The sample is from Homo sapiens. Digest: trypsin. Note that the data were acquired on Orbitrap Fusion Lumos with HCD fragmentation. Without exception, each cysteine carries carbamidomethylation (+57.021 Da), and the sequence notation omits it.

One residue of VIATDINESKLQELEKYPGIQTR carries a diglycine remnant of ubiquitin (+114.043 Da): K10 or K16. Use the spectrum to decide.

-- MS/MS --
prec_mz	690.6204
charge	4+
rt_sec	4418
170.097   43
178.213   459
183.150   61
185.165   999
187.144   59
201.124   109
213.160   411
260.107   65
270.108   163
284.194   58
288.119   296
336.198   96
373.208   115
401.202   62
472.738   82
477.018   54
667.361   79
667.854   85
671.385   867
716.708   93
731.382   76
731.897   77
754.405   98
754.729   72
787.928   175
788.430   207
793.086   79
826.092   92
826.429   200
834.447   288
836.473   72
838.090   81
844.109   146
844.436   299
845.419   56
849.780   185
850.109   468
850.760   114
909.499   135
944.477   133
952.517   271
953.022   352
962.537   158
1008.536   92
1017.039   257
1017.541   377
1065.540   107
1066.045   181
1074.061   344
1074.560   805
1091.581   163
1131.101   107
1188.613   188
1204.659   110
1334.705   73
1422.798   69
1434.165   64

Modification site K10, peptide VIATDINESK(gg)LQELEKYPGIQTR. There is a fit between y13^2 at 787.928, y8 at 962.537 and y9 at 1091.581 and K10, and none between y13^2 at 787.928, y8 at 962.537 and y9 at 1091.581 and K16.

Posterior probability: 99%
Peaks accounted for:
185.17 → a2
671.39 → y6
1074.56 → y9-NH3
850.11 → y21^3 iso1
213.16 → b2
1017.54 → y16^2 iso1
953.02 → y15^2 iso1
1074.06 → y17^2
288.12 → internal-ATD
834.45 → y7
952.52 → y15^2
1017.04 → y16^2
788.43 → y13^2 iso1
826.43 → b14-NH3^2
849.78 → y21^3
1066.05 → y17-NH3^2 iso1
787.93 → y13^2
270.11 → internal-ATD-H2O
1091.58 → y9
962.54 → y8
1204.66 → y10
1065.54 → y17-NH3^2
336.20 → y6^2
826.09 → y20^3
1008.54 → y16-NH3^2
667.36 → y11^2
731.38 → y12^2
401.20 → internal-IATD
284.19 → b3